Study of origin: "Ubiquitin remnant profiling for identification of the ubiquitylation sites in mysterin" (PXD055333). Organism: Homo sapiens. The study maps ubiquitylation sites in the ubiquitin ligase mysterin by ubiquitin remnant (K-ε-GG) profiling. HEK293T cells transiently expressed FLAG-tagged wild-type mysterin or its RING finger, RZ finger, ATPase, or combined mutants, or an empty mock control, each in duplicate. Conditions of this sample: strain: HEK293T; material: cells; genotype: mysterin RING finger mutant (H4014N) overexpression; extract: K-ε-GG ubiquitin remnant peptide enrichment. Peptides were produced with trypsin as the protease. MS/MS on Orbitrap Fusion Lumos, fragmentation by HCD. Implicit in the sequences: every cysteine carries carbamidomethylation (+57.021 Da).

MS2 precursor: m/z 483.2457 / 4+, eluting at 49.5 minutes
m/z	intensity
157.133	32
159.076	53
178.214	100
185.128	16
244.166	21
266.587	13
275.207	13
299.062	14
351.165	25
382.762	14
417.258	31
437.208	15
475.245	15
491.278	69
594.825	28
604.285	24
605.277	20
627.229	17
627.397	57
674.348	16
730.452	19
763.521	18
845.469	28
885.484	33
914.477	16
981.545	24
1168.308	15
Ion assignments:
m/z 627.397: y4
m/z 885.484: y7
m/z 417.258: y2
m/z 351.165: b6(2+)
m/z 604.285: b5
First choice: TTHYTPLACGSNPLK(+114.04)R 90%
Modified residues: a diglycine remnant of ubiquitin on K15
Chemical formula: C82H132N26O26S
Error: +0.5 ppm
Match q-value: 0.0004
Protein: H/ACA ribonucleoprotein complex subunit DKC1 (DKC1, O60832)
Position in protein: 66-81
Precursor neutral mass: 1928.954 Da